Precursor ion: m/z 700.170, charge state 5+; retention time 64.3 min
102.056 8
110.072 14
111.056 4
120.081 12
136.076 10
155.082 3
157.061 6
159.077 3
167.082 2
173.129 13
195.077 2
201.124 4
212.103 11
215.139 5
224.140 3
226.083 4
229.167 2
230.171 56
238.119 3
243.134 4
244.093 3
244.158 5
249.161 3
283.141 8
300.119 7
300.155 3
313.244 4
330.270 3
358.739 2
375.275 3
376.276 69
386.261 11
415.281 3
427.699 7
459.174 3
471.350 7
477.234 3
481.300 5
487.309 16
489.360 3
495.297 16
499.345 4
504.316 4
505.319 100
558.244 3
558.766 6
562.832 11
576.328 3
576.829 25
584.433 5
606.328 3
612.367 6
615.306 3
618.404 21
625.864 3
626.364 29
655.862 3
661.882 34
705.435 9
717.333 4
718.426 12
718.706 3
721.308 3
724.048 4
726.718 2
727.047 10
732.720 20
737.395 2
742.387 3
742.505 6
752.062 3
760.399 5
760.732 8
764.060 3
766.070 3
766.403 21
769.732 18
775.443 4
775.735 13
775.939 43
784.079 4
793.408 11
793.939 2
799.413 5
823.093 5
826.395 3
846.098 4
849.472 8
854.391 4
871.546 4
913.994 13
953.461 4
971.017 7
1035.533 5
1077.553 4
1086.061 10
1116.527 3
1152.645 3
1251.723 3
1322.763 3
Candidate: [+229.1629]-EK[+229.1629]LC[+57.0215]YVALDFENEM[+15.9949]ATAASSSSLEK[+229.1629] (90%)
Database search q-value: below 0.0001
Stretches of unproven order: E1-K2, M14-S21
Labelled peaks: 376.276 [y1], 505.319 [y2], 618.404 [y3], 705.435 [y4], 358.739 [b2++], 415.281 [b3++], 495.297 [b4++], 1152.645 [b5], 576.829 [b5++], 1251.723 [b6], 626.364 [b6++], 1322.763 [b7], 661.882 [b7++], 718.426 [b8++], 775.939 [b9++], 849.472 [b10++], 913.994 [b11++], 971.017 [b12++], 1035.533 [b13++], 487.309 [y2-H2O], 244.158 [y2-H2O++], 775.443 [y5-NH3], 159.077 [internal AS], 173.129 [internal SL-CO], 201.124 [internal SL], 215.139 [internal LE-CO], 226.083 [internal EN-H2O], 243.134 [internal LE], 244.093 [internal EN], 300.155 [internal ALD], 471.350 [internal K[+229.1629]L], 102.056 [immonium E], 120.081 [immonium F], 136.076 [immonium Y], 230.171 [cleaved tag]

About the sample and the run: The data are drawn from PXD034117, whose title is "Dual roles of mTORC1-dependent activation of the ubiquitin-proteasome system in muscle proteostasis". The biological material was derived from Mus musculus. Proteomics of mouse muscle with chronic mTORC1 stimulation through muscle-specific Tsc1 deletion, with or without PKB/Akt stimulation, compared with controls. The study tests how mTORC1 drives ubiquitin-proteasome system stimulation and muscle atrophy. The sample: material: skeletal muscle. Cleaved with trypsin. Measurements were performed with Q Exactive HF as the instrument.